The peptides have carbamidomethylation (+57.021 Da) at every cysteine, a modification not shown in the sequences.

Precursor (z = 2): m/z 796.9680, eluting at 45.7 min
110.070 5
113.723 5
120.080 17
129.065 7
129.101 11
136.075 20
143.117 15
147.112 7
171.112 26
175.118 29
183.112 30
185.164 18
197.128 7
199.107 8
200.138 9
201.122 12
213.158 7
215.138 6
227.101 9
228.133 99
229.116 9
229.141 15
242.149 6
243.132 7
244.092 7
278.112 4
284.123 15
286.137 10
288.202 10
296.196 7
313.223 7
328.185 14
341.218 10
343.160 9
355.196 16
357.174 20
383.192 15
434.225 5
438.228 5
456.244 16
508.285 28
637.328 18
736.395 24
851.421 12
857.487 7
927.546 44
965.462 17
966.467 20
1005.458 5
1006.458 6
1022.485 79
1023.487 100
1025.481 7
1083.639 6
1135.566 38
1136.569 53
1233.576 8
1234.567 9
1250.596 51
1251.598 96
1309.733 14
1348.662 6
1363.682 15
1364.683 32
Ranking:
1. AVLPEGVPVLAIEASK, probability 90%
Chemical formula: C73H125N17O22
Calculated monoisotopic mass: 1591.9185 Da
Bonds covered: 6 of 15
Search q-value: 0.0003
Precursor neutral mass: 1591.921 Da
Ion assignments: 147.112 y1, 434.225 y4, 927.546 y9, 1083.639 y11, 1309.733 y13, 171.112 b2, 129.101 y1-H2O, 143.117 a2
Apparently also in the isolation window: GAVIDLGNDVEGYLR (2+), giving 129.065 b2, 175.118 y1, 228.133 b3, 288.202 y2, 341.218 b4, 456.244 b5, 508.285 y4, 637.328 y5, 736.395 y6, 851.421 y7, 965.462 y8, 1022.485 y9, 1135.566 y10, 1250.596 y11, 1363.682 y12

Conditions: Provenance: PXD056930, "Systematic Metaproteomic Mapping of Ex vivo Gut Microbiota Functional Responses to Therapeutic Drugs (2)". Conditions of this sample: organism: human gut metagenome; material: feces (ex vivo cultured gut microbiota). Proteins were proteolysed with trypsin. Measured on Orbitrap Exploris 480 (HCD).